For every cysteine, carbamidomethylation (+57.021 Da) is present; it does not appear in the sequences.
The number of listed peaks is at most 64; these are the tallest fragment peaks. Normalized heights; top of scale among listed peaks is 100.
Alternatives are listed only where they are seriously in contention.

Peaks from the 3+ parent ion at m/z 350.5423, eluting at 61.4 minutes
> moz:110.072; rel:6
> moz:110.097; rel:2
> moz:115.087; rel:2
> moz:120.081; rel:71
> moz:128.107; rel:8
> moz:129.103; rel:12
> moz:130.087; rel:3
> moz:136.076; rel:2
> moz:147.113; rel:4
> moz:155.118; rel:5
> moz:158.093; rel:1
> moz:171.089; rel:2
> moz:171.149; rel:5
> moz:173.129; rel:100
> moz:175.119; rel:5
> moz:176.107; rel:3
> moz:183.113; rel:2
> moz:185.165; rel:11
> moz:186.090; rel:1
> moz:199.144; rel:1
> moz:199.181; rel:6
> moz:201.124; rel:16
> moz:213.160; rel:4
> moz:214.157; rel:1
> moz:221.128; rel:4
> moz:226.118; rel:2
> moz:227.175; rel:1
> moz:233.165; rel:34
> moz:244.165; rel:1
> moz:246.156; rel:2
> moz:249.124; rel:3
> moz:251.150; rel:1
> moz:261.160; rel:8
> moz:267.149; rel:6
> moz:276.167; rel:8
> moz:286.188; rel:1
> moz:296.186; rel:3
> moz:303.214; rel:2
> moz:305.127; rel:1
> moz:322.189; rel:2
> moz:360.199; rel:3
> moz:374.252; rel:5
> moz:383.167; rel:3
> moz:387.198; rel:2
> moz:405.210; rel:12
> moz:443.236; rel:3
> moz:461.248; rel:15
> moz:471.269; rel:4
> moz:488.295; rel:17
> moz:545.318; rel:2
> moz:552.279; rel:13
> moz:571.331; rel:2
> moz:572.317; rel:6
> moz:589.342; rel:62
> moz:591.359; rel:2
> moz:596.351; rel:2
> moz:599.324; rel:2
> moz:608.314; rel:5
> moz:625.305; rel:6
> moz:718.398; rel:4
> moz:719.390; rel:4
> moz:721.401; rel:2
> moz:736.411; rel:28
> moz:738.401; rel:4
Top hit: TVLFTNARK (0.99)
PTMs: none
Calculated mass: 1048.6029 Da
Precursor mass error: +2.0 ppm
Matched intensity: 74%
Cleavages seen: 7 of 8
Source protein: Exosome RNA helicase MTR4 (MTREX, P42285)
Position in protein: 495-503
Species: Homo sapiens
Precursor neutral mass: 1048.605 Da
Order not shown by the fragments: T1-V2
Interpreted peaks:
120.081	Imm-F
129.103	y1-H2O
130.087	y1-NH3
147.113	y1
173.129	a2
183.113	b2-H2O
185.165	internal VL-CO
201.124	b2
213.160	internal VL
221.128	internal FT-CO
233.165	internal LF-CO
249.124	internal FT
261.160	internal LF
286.188	y2-NH3
303.214	y2
360.199	y6-NH3^2+
374.252	y3
443.236	internal TNAR
471.269	y4-NH3
488.295	y4
571.331	y5-H2O
572.317	y5-NH3
589.342	y5
718.398	y6-H2O
719.390	y6-NH3
736.411	y6

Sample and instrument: Taxon: Homo sapiens. Protein digestion was performed with trypsin. Dissociation method: HCD.